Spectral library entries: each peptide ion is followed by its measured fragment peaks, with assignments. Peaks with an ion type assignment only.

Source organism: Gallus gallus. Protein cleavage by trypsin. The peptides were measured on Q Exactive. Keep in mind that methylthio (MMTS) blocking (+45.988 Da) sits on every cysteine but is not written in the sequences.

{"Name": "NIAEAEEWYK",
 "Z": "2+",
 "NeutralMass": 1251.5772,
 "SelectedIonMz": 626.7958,
 "ions": [[102.055, 23, "Imm-E"], [136.076, 50, "Imm-Y"], [159.092, 80, "Imm-W"], [200.139, 999, "a2"], [228.134, 225, "b2"], [259.095, 33, "int. EE"], [272.124, 36, "int. AEA"], [282.142, 30, "b3-NH3"], [299.172, 65, "b3"], [310.176, 109, "y2"], [316.130, 25, "int. EW"], [330.129, 78, "int. EAE"], [401.167, 33, "int. AEAE"], [445.171, 18, "int. EEW"], [459.173, 27, "int. EAEE"], [496.256, 132, "y3"], [516.209, 25, "int. AEEW"], [607.290, 23, "y4-H2O"], [736.326, 10, "y5-H2O"], [754.342, 46, "y5"], [825.379, 116, "y6"], [936.409, 28, "y7-H2O"], [954.421, 105, "y7"], [1007.442, 10, "y8-H2O"], [1025.458, 361, "y8"]]}
ID confidence: almost certain

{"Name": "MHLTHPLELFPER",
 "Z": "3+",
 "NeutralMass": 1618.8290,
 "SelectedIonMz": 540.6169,
 "ions": [[102.055, 150, "Imm-E"], [104.053, 136, "Imm-M"], [110.071, 409, "Imm-H"], [120.081, 999, "Imm-F"], [175.116, 401, "y1"], [201.110, 100, "y3^2"], [269.106, 212, "b2"], [304.162, 94, "y2"], [382.190, 70, "b3"], [384.189, 103, "y3-NH3"], [401.207, 163, "y3"], [661.369, 184, "y5"], [790.412, 286, "y6"], [903.484, 104, "y7"], [1000.543, 291, "y8"]]}
ID confidence: almost certain

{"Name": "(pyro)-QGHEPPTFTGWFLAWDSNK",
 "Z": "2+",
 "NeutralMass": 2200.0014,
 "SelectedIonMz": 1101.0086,
 "ions": [[102.055, 41, "Imm-E"], [110.072, 277, "Imm-H"], [129.102, 287, "y1-H2O"], [147.113, 142, "y1"], [159.092, 246, "Imm-W"], [195.114, 40, "int. PP"], [261.153, 115, "y2"], [278.130, 231, "a3"], [296.161, 80, "int. PPT"], [306.118, 884, "b3"], [324.132, 42, "int. GHE"], [348.187, 231, "y3"], [407.167, 396, "a4"], [435.163, 913, "b4"], [443.228, 59, "int. PPTF"], [463.214, 275, "y4"], [532.215, 252, "b5"], [544.274, 98, "int. PPTFT"], [649.292, 226, "y5"], [720.329, 212, "y6"], [833.408, 125, "y7"], [874.914, 107, "y15-H2O^2"], [883.931, 999, "y15^2"], [980.471, 103, "y8"], [1481.684, 103, "b13"], [1669.786, 137, "y14"], [1766.843, 608, "y15"]]}
ID confidence: almost certain

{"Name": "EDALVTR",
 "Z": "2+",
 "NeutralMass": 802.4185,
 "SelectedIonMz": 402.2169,
 "ions": [[158.094, 181, "y1-NH3"], [175.119, 987, "y1"], [227.069, 233, "b2-H2O"], [259.139, 199, "y2-NH3"], [276.167, 518, "y2"], [298.103, 59, "b3-H2O"], [316.114, 47, "b3"], [358.208, 50, "y3-NH3"], [375.235, 999, "y3"], [488.319, 406, "y4"], [559.359, 291, "y5"], [674.383, 123, "y6"]]}
ID confidence: almost certain

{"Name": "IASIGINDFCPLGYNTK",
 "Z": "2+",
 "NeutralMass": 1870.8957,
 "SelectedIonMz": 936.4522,
 "ions": [[120.081, 146, "Imm-F"], [130.084, 60, "y1-NH3"], [136.075, 223, "Imm-Y"], [147.112, 140, "y1"], [173.129, 361, "int. SI-CO"], [185.126, 594, "b2"], [201.122, 187, "int. SI"], [244.166, 300, "a3"], [248.161, 114, "y2"], [254.150, 688, "b3-H2O"], [258.143, 254, "int. SIG"], [272.160, 618, "b3"], [345.175, 72, "y3-NH3"], [362.204, 294, "y3"], [367.235, 77, "b4-H2O"], [377.144, 79, "int. NDF"], [414.271, 131, "a5"], [424.253, 170, "b5-H2O"], [431.231, 59, "int. PLGY"], [442.267, 181, "b5"], [525.264, 174, "y4"], [545.273, 76, "int. PLGYN"], [582.289, 516, "y5"], [775.398, 126, "y7-NH3"], [792.426, 999, "y7"], [941.421, 438, "y8"], [1088.492, 322, "y9"], [1203.519, 236, "y10"], [1300.532, 112, "y11-NH3"], [1317.553, 641, "y11"], [1430.642, 154, "y12"], [1470.627, 86, "y13-NH3"], [1487.665, 555, "y13"], [1687.767, 60, "y15"]]}
ID confidence: almost certain